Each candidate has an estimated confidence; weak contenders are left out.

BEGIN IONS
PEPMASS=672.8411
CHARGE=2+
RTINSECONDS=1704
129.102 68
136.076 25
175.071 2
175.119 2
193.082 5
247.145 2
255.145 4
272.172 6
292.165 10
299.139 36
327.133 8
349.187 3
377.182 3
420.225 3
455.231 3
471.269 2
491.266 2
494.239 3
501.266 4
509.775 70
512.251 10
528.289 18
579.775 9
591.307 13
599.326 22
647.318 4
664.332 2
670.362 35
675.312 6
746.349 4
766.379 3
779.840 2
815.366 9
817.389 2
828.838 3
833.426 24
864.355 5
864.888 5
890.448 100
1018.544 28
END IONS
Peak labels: y_1 = 175.119; y_2 = 272.172; y_4 = 471.269; y_5 = 528.289; y_6 = 599.326; y_7 = 670.362; y_8 = 833.426; y_9 = 890.448; y_10 = 1018.544; y_10(2+) = 509.775; y_11(2+) = 591.307; b_2 = 327.133; b_3 = 455.231; b_4 = 512.251; b_5 = 675.312; b_6 = 746.349; b_7 = 817.389; y_2-17 = 255.145; y_10-17(2+) = 501.266; b_4-18 = 494.239; a_2 = 299.139; a_5 = 647.318; p-17(2+) = 664.332; int YK = 292.165; int YKG = 349.187; int KGYA = 420.225; imm(Y) = 136.076
What it could be:
* YYKGYAAGAQPR, 99%
Modifications: none | Calculated mass: 1343.6622 Da | Protein: E3 ubiquitin-protein ligase RBBP6 (RBBP6, Q7Z6E9) | Protein positions: 841-852 | Measured neutral mass: 1343.668 Da | Order taken from the database: A9-Q10

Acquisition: Organism: Homo sapiens. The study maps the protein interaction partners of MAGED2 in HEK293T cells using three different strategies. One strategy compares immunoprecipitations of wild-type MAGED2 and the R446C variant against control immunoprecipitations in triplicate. Recorded for this sample: strain: HEK293T; material: cells. Enzyme: trypsin. Peptide fragmentation: HCD.